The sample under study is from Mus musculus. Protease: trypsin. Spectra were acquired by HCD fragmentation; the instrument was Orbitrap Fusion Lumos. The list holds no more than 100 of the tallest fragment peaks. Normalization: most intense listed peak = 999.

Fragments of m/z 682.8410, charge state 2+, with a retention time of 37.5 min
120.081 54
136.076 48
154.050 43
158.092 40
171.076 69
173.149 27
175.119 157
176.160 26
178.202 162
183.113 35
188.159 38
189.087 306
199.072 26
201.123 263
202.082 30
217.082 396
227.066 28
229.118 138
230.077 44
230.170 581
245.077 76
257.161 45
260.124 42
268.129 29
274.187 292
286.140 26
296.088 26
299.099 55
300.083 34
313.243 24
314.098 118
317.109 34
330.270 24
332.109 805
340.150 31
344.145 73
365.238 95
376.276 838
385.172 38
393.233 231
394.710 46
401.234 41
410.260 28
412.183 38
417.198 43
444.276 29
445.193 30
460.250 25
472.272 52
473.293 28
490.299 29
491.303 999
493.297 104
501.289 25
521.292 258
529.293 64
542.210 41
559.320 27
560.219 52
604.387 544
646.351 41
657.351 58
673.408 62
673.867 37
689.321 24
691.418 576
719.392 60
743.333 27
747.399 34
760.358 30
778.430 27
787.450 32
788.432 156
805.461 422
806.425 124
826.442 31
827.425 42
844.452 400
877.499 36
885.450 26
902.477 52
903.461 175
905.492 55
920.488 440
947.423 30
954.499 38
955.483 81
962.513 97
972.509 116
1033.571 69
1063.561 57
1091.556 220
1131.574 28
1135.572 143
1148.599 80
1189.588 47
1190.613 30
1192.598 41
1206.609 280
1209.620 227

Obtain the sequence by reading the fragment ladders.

Neutral mass 1363.667 Da (precursor m/z 682.8410, 2+).

The y ladder begins at 19.018 (water plus a proton) and is read from the C-terminus:
y1 376.276: +357.258 = K(+229.16)
y2 491.303: +115.027 = D
y3 604.387: +113.084 = L/I
y4 691.418: +87.031 = S
y5 805.461: +114.043 = N
y6 920.488: +115.027 = D
y7 1033.571: +113.083 = L/I
y8 1148.599: +115.028 = D
What is left from the last y ion to MH+: 216.08 = maybe D + T, or E + S; order not shown

b ions, from the N-terminus, starting at a proton (1.007):
b2 217.082: +216.075 = maybe D + T, or E + S; order not shown
b3 332.109: +115.027 = D
b4 445.193: +113.084 = L/I
b5 560.219: +115.026 = D

What the steps support is {216.075}DLDNSLDK[TMT6plex]; they leave the rest open. L = Leu or Ile.

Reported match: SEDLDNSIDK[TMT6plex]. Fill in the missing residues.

The gap of 216.075 is SE, calculated 216.075.
The whole peptide comes to 1363.667 Da, against 1363.667 measured.

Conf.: confident
Ion assignments:
- 183.113: internal-SI-H2O
- 189.087: a2
- 199.072: b2-H2O
- 201.123: internal-SI
- 202.082: internal-NS
- 217.082: b2
- 227.066: internal-ED-H2O
- 229.118: internal-DL
- 230.077: internal-DN
- 230.170: intact tag
- 245.077: internal-ED
- 299.099: internal-DNS-H2O
- 314.098: b3-H2O
- 317.109: internal-DNS
- 332.109: b3
- 344.145: internal-DLD
- 376.276: y1
- 417.198: a4
- 445.193: b4
- 473.293: y2-H2O
- 491.303: y2
- 542.210: b5-H2O
- 560.219: b5
- 604.387: y3
- 673.408: y4-H2O
- 691.418: y4
- 787.450: y5-H2O
- 788.432: y5-NH3
- 805.461: y5
- 902.477: y6-H2O
- 903.461: y6-NH3
- 920.488: y6
- 1033.571: y7
- 1131.574: y8-NH3
- 1148.599: y8